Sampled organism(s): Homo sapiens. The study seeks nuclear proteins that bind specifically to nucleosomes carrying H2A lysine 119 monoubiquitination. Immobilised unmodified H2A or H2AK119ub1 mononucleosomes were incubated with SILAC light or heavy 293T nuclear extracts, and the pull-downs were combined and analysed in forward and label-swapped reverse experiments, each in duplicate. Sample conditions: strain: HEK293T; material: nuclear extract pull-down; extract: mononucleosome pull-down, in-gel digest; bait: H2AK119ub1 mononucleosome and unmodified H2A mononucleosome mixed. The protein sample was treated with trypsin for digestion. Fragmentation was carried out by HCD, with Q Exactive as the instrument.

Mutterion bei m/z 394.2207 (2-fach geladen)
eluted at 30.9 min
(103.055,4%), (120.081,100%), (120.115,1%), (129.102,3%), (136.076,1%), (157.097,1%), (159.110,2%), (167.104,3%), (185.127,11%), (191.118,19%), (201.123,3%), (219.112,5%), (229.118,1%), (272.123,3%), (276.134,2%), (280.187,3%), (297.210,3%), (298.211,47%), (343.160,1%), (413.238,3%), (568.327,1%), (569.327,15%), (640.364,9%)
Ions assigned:
- 185.127: y_1 +R(+10)
- 298.211: y_2 +I
- 413.238: y_3 +D
- 569.327: y_5 +GV
- 640.364: y_6 +A
- 219.112: b_2 +FA
- 276.134: b_3 +G
- 191.118: a_2
- 129.102: internal GV-28
- 157.097: internal GV
- 201.123: internal DI-28
- 229.118: internal DI
- 272.123: internal GVD
- 343.160: internal AGVD
- 120.081: imm F
Candidates: {"FAGVDIR(+10)": "99%"}
Elemental formula: C29[13C]6H56N6[15N]4O10; Calculated mass: 786.4264 Da; Precursor error: +0.6 ppm; Share of listed intensity explained: 92%; Organism: Homo sapiens; Measured neutral mass: 786.427 Da; Residues whose order the peaks leave open: none